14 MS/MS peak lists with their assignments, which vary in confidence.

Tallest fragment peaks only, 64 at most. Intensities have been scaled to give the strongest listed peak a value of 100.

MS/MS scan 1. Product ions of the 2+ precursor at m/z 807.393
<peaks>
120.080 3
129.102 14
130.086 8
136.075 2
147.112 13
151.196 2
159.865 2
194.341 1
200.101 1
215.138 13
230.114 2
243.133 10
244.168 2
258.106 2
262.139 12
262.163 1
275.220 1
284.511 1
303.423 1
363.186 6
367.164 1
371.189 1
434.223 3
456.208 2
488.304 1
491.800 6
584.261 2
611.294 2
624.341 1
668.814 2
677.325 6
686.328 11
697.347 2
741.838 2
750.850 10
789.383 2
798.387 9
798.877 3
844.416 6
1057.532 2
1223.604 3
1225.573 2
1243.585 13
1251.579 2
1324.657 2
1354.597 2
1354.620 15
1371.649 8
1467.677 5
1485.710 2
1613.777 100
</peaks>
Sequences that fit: no confident match

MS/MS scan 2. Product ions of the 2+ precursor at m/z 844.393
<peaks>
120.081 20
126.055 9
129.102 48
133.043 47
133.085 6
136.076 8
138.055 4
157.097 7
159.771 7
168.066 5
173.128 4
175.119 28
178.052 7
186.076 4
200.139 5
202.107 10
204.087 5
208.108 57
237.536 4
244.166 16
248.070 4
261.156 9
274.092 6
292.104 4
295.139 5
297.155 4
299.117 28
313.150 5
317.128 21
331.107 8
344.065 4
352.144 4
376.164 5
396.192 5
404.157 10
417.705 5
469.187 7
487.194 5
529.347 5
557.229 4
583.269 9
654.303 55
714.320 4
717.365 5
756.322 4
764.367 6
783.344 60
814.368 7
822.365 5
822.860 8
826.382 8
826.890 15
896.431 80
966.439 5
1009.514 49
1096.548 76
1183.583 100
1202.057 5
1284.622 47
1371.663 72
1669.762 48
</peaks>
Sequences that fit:
1. [+27.9949]-KC[+57.0215]STSSLLEAC[+57.0215]TFR 65%
2. K[+27.9949]C[+57.0215]STSSLLEAC[+57.0215]TFR 20%
Same sequence; the site is what is uncertain.
Peak identities under the best match:
<peaks>
120.081 20 <immonium F>
126.055 9 <unknown>
129.102 48 <a1>
133.043 47 <immonium C(cam)>
133.085 6 <unknown>
136.076 8 <unknown>
138.055 4 <unknown>
157.097 7 <b1>
159.771 7 <unknown>
168.066 5 <unknown>
173.128 4 <unknown>
175.119 28 <y1>
178.052 7 <unknown>
186.076 4 <unknown>
200.139 5 <unknown>
202.107 10 <unknown>
204.087 5 <unknown>
208.108 57 <unknown>
237.536 4 <unknown>
244.166 16 <unknown>
248.070 4 <C[+57.0215]S internal>
261.156 9 <unknown>
274.092 6 <unknown>
292.104 4 <unknown>
295.139 5 <unknown>
297.155 4 <unknown>
299.117 28 <b2-H2O>
313.150 5 <unknown>
317.128 21 <b2>
331.107 8 <unknown>
344.065 4 <unknown>
352.144 4 <unknown>
376.164 5 <a3>
396.192 5 <unknown>
404.157 10 <b3>
417.705 5 <unknown>
469.187 7 <unknown>
487.194 5 <b4-H2O>
529.347 5 <unknown>
557.229 4 <unknown>
583.269 9 <y4>
654.303 55 <y5>
714.320 4 <unknown>
717.365 5 <unknown>
756.322 4 <unknown>
764.367 6 <unknown>
783.344 60 <y6>
814.368 7 <unknown>
822.365 5 <unknown>
822.860 8 <unknown>
826.382 8 <unknown>
826.890 15 <unknown>
896.431 80 <y7>
966.439 5 <unknown>
1009.514 49 <y8>
1096.548 76 <y9>
1183.583 100 <y10>
1202.057 5 <unknown>
1284.622 47 <y11>
1371.663 72 <y12>
1669.762 48 <unknown>
</peaks>

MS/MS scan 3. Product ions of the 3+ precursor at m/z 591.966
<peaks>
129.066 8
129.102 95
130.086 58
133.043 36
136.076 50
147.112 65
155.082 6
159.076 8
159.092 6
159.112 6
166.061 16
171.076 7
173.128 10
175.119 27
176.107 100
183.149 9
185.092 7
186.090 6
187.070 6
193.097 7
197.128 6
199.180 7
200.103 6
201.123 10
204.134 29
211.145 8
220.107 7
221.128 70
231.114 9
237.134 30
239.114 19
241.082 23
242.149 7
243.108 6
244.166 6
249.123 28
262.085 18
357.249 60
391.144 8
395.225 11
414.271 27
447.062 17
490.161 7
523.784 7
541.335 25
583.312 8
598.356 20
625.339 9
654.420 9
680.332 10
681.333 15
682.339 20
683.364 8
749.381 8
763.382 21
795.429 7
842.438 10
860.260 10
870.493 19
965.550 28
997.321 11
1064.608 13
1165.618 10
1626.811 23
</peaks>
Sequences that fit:
1. FTC[+57.0215]TVTH[+57.0215]TDLPSPLK 75%
Peak identities:
<peaks>
129.066 8 <unknown>
129.102 95 <y1-H2O>
130.086 58 <y1-NH3>
133.043 36 <immonium C(cam)>
136.076 50 <unknown>
147.112 65 <y1>
155.082 6 <unknown>
159.076 8 <unknown>
159.092 6 <unknown>
159.112 6 <unknown>
166.061 16 <unknown>
171.076 7 <unknown>
173.128 10 <unknown>
175.119 27 <unknown>
176.107 100 <unknown>
183.149 9 <unknown>
185.092 7 <unknown>
186.090 6 <unknown>
187.070 6 <unknown>
193.097 7 <unknown>
197.128 6 <unknown>
199.180 7 <unknown>
200.103 6 <unknown>
201.123 10 <unknown>
204.134 29 <unknown>
211.145 8 <unknown>
220.107 7 <unknown>
221.128 70 <a2>
231.114 9 <b2-H2O>
237.134 30 <unknown>
239.114 19 <unknown>
241.082 23 <unknown>
242.149 7 <unknown>
243.108 6 <unknown>
244.166 6 <unknown>
249.123 28 <b2>
262.085 18 <unknown>
357.249 60 <y3>
391.144 8 <b3-H2O>
395.225 11 <unknown>
414.271 27 <unknown>
447.062 17 <unknown>
490.161 7 <unknown>
523.784 7 <y9-H2O^2>
541.335 25 <y5>
583.312 8 <y10^2>
598.356 20 <unknown>
625.339 9 <unknown>
654.420 9 <y6>
680.332 10 <unknown>
681.333 15 <unknown>
682.339 20 <unknown>
683.364 8 <y12^2>
749.381 8 <unknown>
763.382 21 <y13^2>
795.429 7 <unknown>
842.438 10 <unknown>
860.260 10 <unknown>
870.493 19 <y8>
965.550 28 <unknown>
997.321 11 <unknown>
1064.608 13 <unknown>
1165.618 10 <y10>
1626.811 23 <y14>
</peaks>

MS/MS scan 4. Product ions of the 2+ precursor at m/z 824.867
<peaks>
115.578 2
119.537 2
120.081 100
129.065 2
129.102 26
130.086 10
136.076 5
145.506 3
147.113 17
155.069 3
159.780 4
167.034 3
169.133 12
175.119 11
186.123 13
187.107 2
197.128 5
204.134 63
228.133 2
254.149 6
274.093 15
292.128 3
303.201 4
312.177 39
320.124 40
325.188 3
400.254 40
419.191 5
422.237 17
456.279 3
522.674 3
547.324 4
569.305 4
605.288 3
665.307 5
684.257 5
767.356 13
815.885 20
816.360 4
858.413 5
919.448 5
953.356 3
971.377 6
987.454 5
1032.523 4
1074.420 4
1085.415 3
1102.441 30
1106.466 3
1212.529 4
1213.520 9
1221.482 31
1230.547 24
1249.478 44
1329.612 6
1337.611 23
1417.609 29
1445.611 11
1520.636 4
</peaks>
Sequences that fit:
1. DGFVQDEGTMFPVGK with a sodium ion in place of a proton (+21.982 Da) (unlocalised) 90%
Peak identities:
<peaks>
115.578 2 <unknown>
119.537 2 <unknown>
120.081 100 <immonium F>
129.065 2 <unknown>
129.102 26 <y1-H2O>
130.086 10 <y1-NH3>
136.076 5 <unknown>
145.506 3 <unknown>
147.113 17 <y1>
155.069 3 <unknown>
159.780 4 <unknown>
167.034 3 <unknown>
169.133 12 <PV-CO internal>
175.119 11 <unknown>
186.123 13 <y2-H2O>
187.107 2 <y2-NH3>
197.128 5 <PV internal>
204.134 63 <y2>
228.133 2 <VQ internal>
254.149 6 <PVG internal>
274.093 15 <unknown>
292.128 3 <a3>
303.201 4 <y3>
312.177 39 <unknown>
320.124 40 <b3>
325.188 3 <unknown>
400.254 40 <y4>
419.191 5 <b4>
422.237 17 <unknown>
456.279 3 <unknown>
522.674 3 <unknown>
547.324 4 <y5>
569.305 4 <unknown>
605.288 3 <unknown>
665.307 5 <y12^2>
684.257 5 <unknown>
767.356 13 <y14^2>
815.885 20 <unknown>
816.360 4 <parent-NH3^2>
858.413 5 <unknown>
919.448 5 <unknown>
953.356 3 <b9-H2O>
971.377 6 <b9>
987.454 5 <y9>
1032.523 4 <unknown>
1074.420 4 <unknown>
1085.415 3 <unknown>
1102.441 30 <unknown>
1106.466 3 <unknown>
1212.529 4 <y11-H2O>
1213.520 9 <y11-NH3>
1221.482 31 <a11>
1230.547 24 <y11>
1249.478 44 <b11>
1329.612 6 <y12>
1337.611 23 <unknown>
1417.609 29 <a13>
1445.611 11 <b13>
1520.636 4 <unknown>
</peaks>

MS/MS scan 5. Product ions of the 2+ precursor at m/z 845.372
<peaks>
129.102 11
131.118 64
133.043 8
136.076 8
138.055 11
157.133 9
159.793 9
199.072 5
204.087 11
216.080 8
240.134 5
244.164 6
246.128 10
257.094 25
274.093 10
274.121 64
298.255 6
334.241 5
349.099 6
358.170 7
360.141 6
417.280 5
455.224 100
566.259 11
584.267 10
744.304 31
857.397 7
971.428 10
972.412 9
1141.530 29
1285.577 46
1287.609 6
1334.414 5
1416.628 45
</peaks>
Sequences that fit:
1. LC[+57.0215]MGSGLNLC[+57.0215]EPN[-17.0265]NK 35%
2. LC[+57.0215]MGSGLNLC[+57.0215]EPNN[-17.0265]K 35%
Same sequence; the site is what is uncertain.
Peak identities under the best match:
<peaks>
129.102 11 <y1-H2O>
131.118 64 <unknown>
133.043 8 <immonium C(cam)>
136.076 8 <unknown>
138.055 11 <unknown>
157.133 9 <unknown>
159.793 9 <unknown>
199.072 5 <unknown>
204.087 11 <unknown>
216.080 8 <unknown>
240.134 5 <unknown>
244.164 6 <unknown>
246.128 10 <a2>
257.094 25 <unknown>
274.093 10 <unknown>
274.121 64 <b2>
298.255 6 <unknown>
334.241 5 <unknown>
349.099 6 <C[+57.0215]MG internal>
358.170 7 <y3>
360.141 6 <unknown>
417.280 5 <unknown>
455.224 100 <y4>
566.259 11 <y5-H2O>
584.267 10 <y5>
744.304 31 <y6>
857.397 7 <y7>
971.428 10 <y8>
972.412 9 <unknown>
1141.530 29 <y10>
1285.577 46 <y12>
1287.609 6 <unknown>
1334.414 5 <unknown>
1416.628 45 <y13>
</peaks>

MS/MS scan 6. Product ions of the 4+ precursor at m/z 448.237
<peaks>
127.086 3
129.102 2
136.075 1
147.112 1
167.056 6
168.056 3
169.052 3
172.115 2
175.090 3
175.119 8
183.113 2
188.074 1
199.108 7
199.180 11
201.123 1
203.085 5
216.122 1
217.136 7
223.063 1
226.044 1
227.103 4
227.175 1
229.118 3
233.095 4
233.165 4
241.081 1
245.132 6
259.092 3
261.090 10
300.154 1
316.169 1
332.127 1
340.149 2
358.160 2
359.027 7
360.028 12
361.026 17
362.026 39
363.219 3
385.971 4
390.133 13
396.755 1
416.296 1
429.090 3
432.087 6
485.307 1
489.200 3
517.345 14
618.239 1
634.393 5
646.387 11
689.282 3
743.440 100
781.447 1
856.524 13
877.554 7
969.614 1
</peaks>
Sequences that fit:
1. MEEVEAMLLPETLKR with an M+1 precursor 99%
Cleavages seen: 12 of 14
Peak identities:
<peaks>
127.086 3 <unknown>
129.102 2 <unknown>
136.075 1 <unknown>
147.112 1 <unknown>
167.056 6 <unknown>
168.056 3 <unknown>
169.052 3 <unknown>
172.115 2 <unknown>
175.090 3 <AM-CO internal>
175.119 8 <y1>
183.113 2 <unknown>
188.074 1 <unknown>
199.108 7 <PE-CO internal>
199.180 11 <LL-CO internal>
201.123 1 <EV-CO internal>
203.085 5 <AM internal>
216.122 1 <unknown>
217.136 7 <ML-CO internal>
223.063 1 <unknown>
226.044 1 <unknown>
227.103 4 <PE internal>
227.175 1 <LL internal>
229.118 3 <EV internal>
233.095 4 <a2>
233.165 4 <unknown>
241.081 1 <EE-H2O internal>
245.132 6 <ML internal>
259.092 3 <EE internal>
261.090 10 <b2>
300.154 1 <VEA internal>
316.169 1 <AML internal>
332.127 1 <EAM internal>
340.149 2 <EEV-H2O internal>
358.160 2 <EEV internal>
359.027 7 <unknown>
360.028 12 <unknown>
361.026 17 <unknown>
362.026 39 <unknown>
363.219 3 <y6-H2O^2>
385.971 4 <unknown>
390.133 13 <b3>
396.755 1 <unknown>
416.296 1 <y3>
429.090 3 <unknown>
432.087 6 <unknown>
485.307 1 <y8^2>
489.200 3 <b4>
517.345 14 <y4>
618.239 1 <b5>
634.393 5 <unknown>
646.387 11 <y5>
689.282 3 <b6>
743.440 100 <y6>
781.447 1 <unknown>
856.524 13 <y7>
877.554 7 <unknown>
969.614 1 <y8>
</peaks>

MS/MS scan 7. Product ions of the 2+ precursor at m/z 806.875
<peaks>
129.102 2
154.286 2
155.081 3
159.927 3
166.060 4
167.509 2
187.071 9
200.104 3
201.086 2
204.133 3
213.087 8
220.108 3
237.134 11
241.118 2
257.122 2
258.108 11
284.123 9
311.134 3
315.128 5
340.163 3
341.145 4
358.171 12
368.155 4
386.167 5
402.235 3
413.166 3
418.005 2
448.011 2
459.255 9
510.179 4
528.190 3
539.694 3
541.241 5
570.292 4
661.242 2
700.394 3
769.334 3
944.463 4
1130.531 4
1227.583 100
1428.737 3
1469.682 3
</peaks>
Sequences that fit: none found

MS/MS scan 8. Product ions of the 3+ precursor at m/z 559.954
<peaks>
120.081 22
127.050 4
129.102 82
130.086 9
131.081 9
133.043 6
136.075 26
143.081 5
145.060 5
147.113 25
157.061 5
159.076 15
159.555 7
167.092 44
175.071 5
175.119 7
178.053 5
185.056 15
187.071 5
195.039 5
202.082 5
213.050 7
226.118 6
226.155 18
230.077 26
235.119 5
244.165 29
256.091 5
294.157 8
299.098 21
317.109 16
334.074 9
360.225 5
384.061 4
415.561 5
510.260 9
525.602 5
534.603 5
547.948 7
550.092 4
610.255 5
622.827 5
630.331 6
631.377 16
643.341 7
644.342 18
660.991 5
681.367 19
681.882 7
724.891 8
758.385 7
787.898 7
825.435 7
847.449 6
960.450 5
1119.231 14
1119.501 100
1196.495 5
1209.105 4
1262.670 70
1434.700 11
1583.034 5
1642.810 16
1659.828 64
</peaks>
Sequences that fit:
1. DNSVH[+57.0215]WERPQKPK 60%
2. DNSVHWERPQK[+57.0215]PK 5%
Same sequence; the site is what is uncertain.
Peak identities under the best match:
<peaks>
120.081 22 <unknown>
127.050 4 <unknown>
129.102 82 <y1-H2O>
130.086 9 <y1-NH3>
131.081 9 <unknown>
133.043 6 <unknown>
136.075 26 <unknown>
143.081 5 <unknown>
145.060 5 <unknown>
147.113 25 <y1>
157.061 5 <unknown>
159.076 15 <unknown>
159.555 7 <unknown>
167.092 44 <unknown>
175.071 5 <unknown>
175.119 7 <unknown>
178.053 5 <unknown>
185.056 15 <unknown>
187.071 5 <unknown>
195.039 5 <unknown>
202.082 5 <a2>
213.050 7 <b2-NH3>
226.118 6 <unknown>
226.155 18 <y2-H2O>
230.077 26 <b2>
235.119 5 <unknown>
244.165 29 <y2>
256.091 5 <unknown>
294.157 8 <unknown>
299.098 21 <b3-H2O>
317.109 16 <b3>
334.074 9 <unknown>
360.225 5 <unknown>
384.061 4 <unknown>
415.561 5 <unknown>
510.260 9 <unknown>
525.602 5 <unknown>
534.603 5 <unknown>
547.948 7 <unknown>
550.092 4 <unknown>
610.255 5 <b5>
622.827 5 <unknown>
630.331 6 <unknown>
631.377 16 <unknown>
643.341 7 <unknown>
644.342 18 <unknown>
660.991 5 <unknown>
681.367 19 <unknown>
681.882 7 <unknown>
724.891 8 <y11^2>
758.385 7 <unknown>
787.898 7 <unknown>
825.435 7 <unknown>
847.449 6 <unknown>
960.450 5 <unknown>
1119.231 14 <unknown>
1119.501 100 <unknown>
1196.495 5 <unknown>
1209.105 4 <unknown>
1262.670 70 <y9>
1434.700 11 <unknown>
1583.034 5 <unknown>
1642.810 16 <unknown>
1659.828 64 <unknown>
</peaks>

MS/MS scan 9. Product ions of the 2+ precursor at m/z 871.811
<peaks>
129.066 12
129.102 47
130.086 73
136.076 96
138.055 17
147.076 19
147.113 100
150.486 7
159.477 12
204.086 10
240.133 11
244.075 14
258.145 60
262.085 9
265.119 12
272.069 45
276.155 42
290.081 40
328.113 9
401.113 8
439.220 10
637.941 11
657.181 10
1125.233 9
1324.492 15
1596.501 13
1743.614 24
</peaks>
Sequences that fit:
1. EC[+57.0215]ETDQEC[+57.0215]ETYEK with a sodium ion in place of a proton (+21.982 Da) (unlocalised) 90%
Peak identities:
<peaks>
129.066 12 <unknown>
129.102 47 <y1-H2O>
130.086 73 <y1-NH3>
136.076 96 <immonium Y>
138.055 17 <unknown>
147.076 19 <unknown>
147.113 100 <y1>
150.486 7 <unknown>
159.477 12 <unknown>
204.086 10 <unknown>
240.133 11 <unknown>
244.075 14 <unknown>
258.145 60 <y2-H2O>
262.085 9 <a2>
265.119 12 <TY internal>
272.069 45 <b2-H2O>
276.155 42 <y2>
290.081 40 <b2>
328.113 9 <unknown>
401.113 8 <b3-H2O>
439.220 10 <y3>
637.941 11 <unknown>
657.181 10 <b5>
1125.233 9 <unknown>
1324.492 15 <y10>
1596.501 13 <b12>
1743.614 24 <unknown>
</peaks>

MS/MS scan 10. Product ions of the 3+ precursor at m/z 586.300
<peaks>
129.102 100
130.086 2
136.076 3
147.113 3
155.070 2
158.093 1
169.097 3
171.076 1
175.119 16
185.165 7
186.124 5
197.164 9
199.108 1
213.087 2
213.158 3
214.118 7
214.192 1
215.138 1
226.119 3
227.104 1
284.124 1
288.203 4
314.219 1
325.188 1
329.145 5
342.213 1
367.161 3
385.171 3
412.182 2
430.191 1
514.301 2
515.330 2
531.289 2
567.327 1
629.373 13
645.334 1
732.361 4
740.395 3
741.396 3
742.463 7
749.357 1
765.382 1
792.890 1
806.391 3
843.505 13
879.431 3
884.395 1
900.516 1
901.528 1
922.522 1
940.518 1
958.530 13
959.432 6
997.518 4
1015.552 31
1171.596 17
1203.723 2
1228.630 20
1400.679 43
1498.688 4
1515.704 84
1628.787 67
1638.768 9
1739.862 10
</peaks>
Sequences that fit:
1. KIDGDTIIFSNVQER + a sodium ion in place of a proton (+21.982 Da) (site open) 90%
Peak identities:
<peaks>
129.102 100 <unknown>
130.086 2 <unknown>
136.076 3 <unknown>
147.113 3 <unknown>
155.070 2 <unknown>
158.093 1 <y1-NH3>
169.097 3 <unknown>
171.076 1 <unknown>
175.119 16 <y1>
185.165 7 <unknown>
186.124 5 <NV-CO internal>
197.164 9 <unknown>
199.108 1 <b4-NH3^2>
213.087 2 <unknown>
213.158 3 <unknown>
214.118 7 <NV internal>
214.192 1 <a2>
215.138 1 <TI internal>
226.119 3 <unknown>
227.104 1 <unknown>
284.124 1 <unknown>
288.203 4 <unknown>
314.219 1 <unknown>
325.188 1 <unknown>
329.145 5 <unknown>
342.213 1 <unknown>
367.161 3 <unknown>
385.171 3 <unknown>
412.182 2 <unknown>
430.191 1 <unknown>
514.301 2 <unknown>
515.330 2 <unknown>
531.289 2 <y4>
567.327 1 <unknown>
629.373 13 <unknown>
645.334 1 <y5>
732.361 4 <y6>
740.395 3 <unknown>
741.396 3 <unknown>
742.463 7 <unknown>
749.357 1 <y13-H2O^2>
765.382 1 <b7>
792.890 1 <unknown>
806.391 3 <y14-NH3^2>
843.505 13 <unknown>
879.431 3 <y7>
884.395 1 <unknown>
900.516 1 <unknown>
901.528 1 <unknown>
922.522 1 <unknown>
940.518 1 <unknown>
958.530 13 <unknown>
959.432 6 <unknown>
997.518 4 <unknown>
1015.552 31 <unknown>
1171.596 17 <unknown>
1203.723 2 <unknown>
1228.630 20 <unknown>
1400.679 43 <y12>
1498.688 4 <y13-NH3>
1515.704 84 <y13>
1628.787 67 <y14>
1638.768 9 <unknown>
1739.862 10 <unknown>
</peaks>

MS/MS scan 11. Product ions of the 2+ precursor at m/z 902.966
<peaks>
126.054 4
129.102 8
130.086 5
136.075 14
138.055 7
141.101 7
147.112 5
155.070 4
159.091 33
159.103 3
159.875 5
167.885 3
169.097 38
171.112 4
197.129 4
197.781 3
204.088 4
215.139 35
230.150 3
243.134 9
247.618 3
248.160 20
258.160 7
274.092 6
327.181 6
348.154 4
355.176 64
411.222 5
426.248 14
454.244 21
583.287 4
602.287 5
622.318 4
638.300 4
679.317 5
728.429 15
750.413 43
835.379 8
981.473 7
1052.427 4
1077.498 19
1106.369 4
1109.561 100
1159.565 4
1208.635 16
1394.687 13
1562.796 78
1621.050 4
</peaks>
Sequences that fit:
1. EIPAWVPFDPAAQITK and a sodium ion in place of a proton (+21.982 Da), position not fixed by the fragments 40%
Peak identities:
<peaks>
126.054 4 <unknown>
129.102 8 <y1-H2O>
130.086 5 <y1-NH3>
136.075 14 <unknown>
138.055 7 <unknown>
141.101 7 <PA-CO internal>
147.112 5 <y1>
155.070 4 <unknown>
159.091 33 <immonium W>
159.103 3 <unknown>
159.875 5 <unknown>
167.885 3 <unknown>
169.097 38 <PA internal>
171.112 4 <unknown>
197.129 4 <VP internal>
197.781 3 <unknown>
204.088 4 <unknown>
215.139 35 <a2>
230.150 3 <y2-H2O>
243.134 9 <b2>
247.618 3 <unknown>
248.160 20 <y2>
258.160 7 <unknown>
274.092 6 <unknown>
327.181 6 <unknown>
348.154 4 <unknown>
355.176 64 <PAW internal>
411.222 5 <b4>
426.248 14 <unknown>
454.244 21 <PAWV internal>
583.287 4 <unknown>
602.287 5 <unknown>
622.318 4 <unknown>
638.300 4 <unknown>
679.317 5 <unknown>
728.429 15 <y7>
750.413 43 <unknown>
835.379 8 <unknown>
981.473 7 <unknown>
1052.427 4 <unknown>
1077.498 19 <b9>
1106.369 4 <unknown>
1109.561 100 <y10>
1159.565 4 <unknown>
1208.635 16 <y11>
1394.687 13 <unknown>
1562.796 78 <y14>
1621.050 4 <unknown>
</peaks>

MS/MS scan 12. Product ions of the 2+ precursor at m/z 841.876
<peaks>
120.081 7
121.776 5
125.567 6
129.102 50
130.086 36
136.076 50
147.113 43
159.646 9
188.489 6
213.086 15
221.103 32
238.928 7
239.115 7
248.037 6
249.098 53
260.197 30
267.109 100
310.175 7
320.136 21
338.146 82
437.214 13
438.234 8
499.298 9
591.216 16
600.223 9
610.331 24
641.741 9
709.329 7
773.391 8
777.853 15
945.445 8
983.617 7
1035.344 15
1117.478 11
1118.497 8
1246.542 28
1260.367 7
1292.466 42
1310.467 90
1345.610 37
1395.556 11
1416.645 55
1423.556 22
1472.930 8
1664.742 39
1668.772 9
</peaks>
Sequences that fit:
1. EHAVEGDC[+57.0215]DFQLLK plus a sodium ion in place of a proton (+21.982 Da), site not determined 90%
Peak identities:
<peaks>
120.081 7 <immonium F>
121.776 5 <unknown>
125.567 6 <unknown>
129.102 50 <y1-H2O>
130.086 36 <y1-NH3>
136.076 50 <unknown>
147.113 43 <y1>
159.646 9 <unknown>
188.489 6 <unknown>
213.086 15 <unknown>
221.103 32 <unknown>
238.928 7 <unknown>
239.115 7 <a2>
248.037 6 <unknown>
249.098 53 <b2-H2O>
260.197 30 <y2>
267.109 100 <b2>
310.175 7 <unknown>
320.136 21 <b3-H2O>
338.146 82 <b3>
437.214 13 <b4>
438.234 8 <unknown>
499.298 9 <unknown>
591.216 16 <unknown>
600.223 9 <unknown>
610.331 24 <unknown>
641.741 9 <unknown>
709.329 7 <unknown>
773.391 8 <unknown>
777.853 15 <unknown>
945.445 8 <y7>
983.617 7 <unknown>
1035.344 15 <b9>
1117.478 11 <unknown>
1118.497 8 <unknown>
1246.542 28 <y10>
1260.367 7 <unknown>
1292.466 42 <b11-H2O>
1310.467 90 <b11>
1345.610 37 <y11>
1395.556 11 <a12>
1416.645 55 <y12>
1423.556 22 <b12>
1472.930 8 <unknown>
1664.742 39 <unknown>
1668.772 9 <unknown>
</peaks>

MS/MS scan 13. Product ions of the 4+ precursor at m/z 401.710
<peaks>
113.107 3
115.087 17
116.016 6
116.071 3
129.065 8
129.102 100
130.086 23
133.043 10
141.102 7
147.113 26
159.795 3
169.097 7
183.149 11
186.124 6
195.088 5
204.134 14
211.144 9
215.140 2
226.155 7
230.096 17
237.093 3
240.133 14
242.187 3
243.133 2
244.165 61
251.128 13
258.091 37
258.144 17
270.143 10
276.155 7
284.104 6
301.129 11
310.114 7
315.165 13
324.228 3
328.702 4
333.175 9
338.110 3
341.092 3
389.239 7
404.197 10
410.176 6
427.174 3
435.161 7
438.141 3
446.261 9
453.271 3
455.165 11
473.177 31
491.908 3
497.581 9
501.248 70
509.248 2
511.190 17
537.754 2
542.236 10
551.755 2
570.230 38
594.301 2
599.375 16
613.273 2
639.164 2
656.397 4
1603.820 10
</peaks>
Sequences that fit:
1. [+57.0215]-LKEC[+57.0215]C[+57.0215]EKPLLEK 10%
2. LKEC[+57.0215]C[+57.0215]EK[+57.0215]PLLEK 10%
3. LKEC[+57.0215]C[+57.0215]E[+57.0215]KPLLEK 5%
4. LKE[+57.0215]C[+57.0215]C[+57.0215]EKPLLEK 5%
Same sequence; the site is what is uncertain.
Peak identities under the best match:
<peaks>
113.107 3 <unknown>
115.087 17 <unknown>
116.016 6 <unknown>
116.071 3 <unknown>
129.065 8 <unknown>
129.102 100 <y1-H2O>
130.086 23 <y1-NH3>
133.043 10 <immonium C(cam)>
141.102 7 <b2-H2O^2>
147.113 26 <y1>
159.795 3 <unknown>
169.097 7 <unknown>
183.149 11 <unknown>
186.124 6 <unknown>
195.088 5 <unknown>
204.134 14 <unknown>
211.144 9 <unknown>
215.140 2 <unknown>
226.155 7 <unknown>
230.096 17 <unknown>
237.093 3 <unknown>
240.133 14 <unknown>
242.187 3 <unknown>
243.133 2 <unknown>
244.165 61 <unknown>
251.128 13 <unknown>
258.091 37 <unknown>
258.144 17 <y2-H2O>
270.143 10 <unknown>
276.155 7 <y2>
284.104 6 <unknown>
301.129 11 <unknown>
310.114 7 <unknown>
315.165 13 <unknown>
324.228 3 <unknown>
328.702 4 <unknown>
333.175 9 <unknown>
338.110 3 <unknown>
341.092 3 <unknown>
389.239 7 <y3>
404.197 10 <unknown>
410.176 6 <unknown>
427.174 3 <unknown>
435.161 7 <unknown>
438.141 3 <unknown>
446.261 9 <unknown>
453.271 3 <unknown>
455.165 11 <unknown>
473.177 31 <unknown>
491.908 3 <unknown>
497.581 9 <unknown>
501.248 70 <unknown>
509.248 2 <unknown>
511.190 17 <unknown>
537.754 2 <unknown>
542.236 10 <unknown>
551.755 2 <b8^2>
570.230 38 <unknown>
594.301 2 <unknown>
599.375 16 <y5>
613.273 2 <unknown>
639.164 2 <unknown>
656.397 4 <unknown>
1603.820 10 <parent>
</peaks>

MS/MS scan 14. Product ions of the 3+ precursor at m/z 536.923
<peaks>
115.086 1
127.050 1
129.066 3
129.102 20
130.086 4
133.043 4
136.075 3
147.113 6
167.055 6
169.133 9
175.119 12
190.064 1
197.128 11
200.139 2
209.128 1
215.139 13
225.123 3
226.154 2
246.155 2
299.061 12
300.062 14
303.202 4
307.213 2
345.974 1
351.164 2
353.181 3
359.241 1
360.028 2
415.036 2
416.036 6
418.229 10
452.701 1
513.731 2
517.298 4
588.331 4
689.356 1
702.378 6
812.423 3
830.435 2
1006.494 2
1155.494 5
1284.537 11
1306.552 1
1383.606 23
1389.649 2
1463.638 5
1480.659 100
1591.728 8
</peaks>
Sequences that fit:
1. KPVEEYANC[+57.0215]HLAR + a sodium ion in place of a proton (+21.982 Da) (site open) 90%
Peak identities:
<peaks>
115.086 1 <unknown>
127.050 1 <unknown>
129.066 3 <unknown>
129.102 20 <unknown>
130.086 4 <unknown>
133.043 4 <immonium C(cam)>
136.075 3 <immonium Y>
147.113 6 <unknown>
167.055 6 <unknown>
169.133 9 <PV-CO internal>
175.119 12 <y1>
190.064 1 <unknown>
197.128 11 <PV internal>
200.139 2 <unknown>
209.128 1 <b2-NH3>
215.139 13 <unknown>
225.123 3 <unknown>
226.154 2 <b2>
246.155 2 <y2>
299.061 12 <unknown>
300.062 14 <unknown>
303.202 4 <unknown>
307.213 2 <b3-H2O>
345.974 1 <unknown>
351.164 2 <unknown>
353.181 3 <unknown>
359.241 1 <y3>
360.028 2 <unknown>
415.036 2 <unknown>
416.036 6 <unknown>
418.229 10 <unknown>
452.701 1 <unknown>
513.731 2 <unknown>
517.298 4 <unknown>
588.331 4 <unknown>
689.356 1 <unknown>
702.378 6 <unknown>
812.423 3 <unknown>
830.435 2 <unknown>
1006.494 2 <unknown>
1155.494 5 <y9>
1284.537 11 <y10>
1306.552 1 <unknown>
1383.606 23 <y11>
1389.649 2 <unknown>
1463.638 5 <y12-NH3>
1480.659 100 <y12>
1591.728 8 <unknown>
</peaks>

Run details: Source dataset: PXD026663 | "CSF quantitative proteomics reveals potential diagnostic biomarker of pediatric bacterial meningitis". The sample was obtained from Homo sapiens. Label-free proteomics of cerebrospinal fluid from children with bacterial meningitis, viral meningitis and non-infected hospital controls. The aim is to find proteins that distinguish bacterial meningitis from the other groups as diagnostic biomarkers. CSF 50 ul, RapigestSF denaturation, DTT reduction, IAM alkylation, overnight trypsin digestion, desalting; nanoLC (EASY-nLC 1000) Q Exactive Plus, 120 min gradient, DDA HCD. Digestion: trypsin. The peak lists were processed by MaxQuant, which moves fragments of known charge to their 1+ m/z.